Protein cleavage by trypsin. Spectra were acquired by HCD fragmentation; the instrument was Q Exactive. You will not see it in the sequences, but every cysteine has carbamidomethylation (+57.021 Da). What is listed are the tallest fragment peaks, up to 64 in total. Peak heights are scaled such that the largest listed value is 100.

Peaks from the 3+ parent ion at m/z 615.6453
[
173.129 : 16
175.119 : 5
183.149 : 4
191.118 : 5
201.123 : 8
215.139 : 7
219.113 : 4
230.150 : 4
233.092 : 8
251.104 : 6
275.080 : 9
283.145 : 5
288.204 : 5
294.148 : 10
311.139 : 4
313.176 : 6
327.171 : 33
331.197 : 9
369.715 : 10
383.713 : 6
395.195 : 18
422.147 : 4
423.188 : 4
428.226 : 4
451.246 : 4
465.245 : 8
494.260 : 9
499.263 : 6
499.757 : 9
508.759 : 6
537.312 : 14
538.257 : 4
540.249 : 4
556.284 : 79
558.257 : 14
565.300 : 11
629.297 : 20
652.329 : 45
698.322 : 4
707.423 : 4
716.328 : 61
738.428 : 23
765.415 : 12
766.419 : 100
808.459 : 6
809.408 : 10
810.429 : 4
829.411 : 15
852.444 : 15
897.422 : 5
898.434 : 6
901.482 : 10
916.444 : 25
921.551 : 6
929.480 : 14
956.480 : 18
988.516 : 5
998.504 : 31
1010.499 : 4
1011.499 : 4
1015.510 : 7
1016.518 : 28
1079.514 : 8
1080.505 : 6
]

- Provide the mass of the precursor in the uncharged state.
  Multiplying (m/z − 1.00728) by 3 gives a neutral mass of 1843.914 Da.

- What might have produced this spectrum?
  DRGVAGPLYSISAYTM(+15.99)K
Chance of being right: 99%
Alternative assignments: -

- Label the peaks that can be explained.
  294.15 is y2, 395.20 is y3, 558.26 is y4, 629.30 is y5, 716.33 is y6, 829.41 is y7, 916.44 is y8, 1079.51 is y9, 540.25 is y9++, 428.23 is b4, 499.26 is b5, 556.28 is b6, 327.17 is b7++, 766.42 is b8, 383.71 is b8++, 929.48 is b9, 465.25 is b9++, 1016.52 is b10, 508.76 is b10++, 565.30 is b11++, 230.15 is y2-CH4SO, 331.20 is y3-CH4SO, 494.26 is y4-CH4SO, 652.33 is y6-CH4SO, 698.32 is y6-H2O, 765.42 is y7-CH4SO, 852.44 is y8-CH4SO, 898.43 is y8-H2O, 1015.51 is y9-CH4SO, 998.50 is b10-H2O, 499.76 is b10-H2O++, 738.43 is a8, 901.48 is a9, 988.52 is a10, 173.13 is int(SI-CO), 201.12 is int(SI), 233.09 is int(YS-H2O), 251.10 is int(YS), 423.19 is int(SAYT)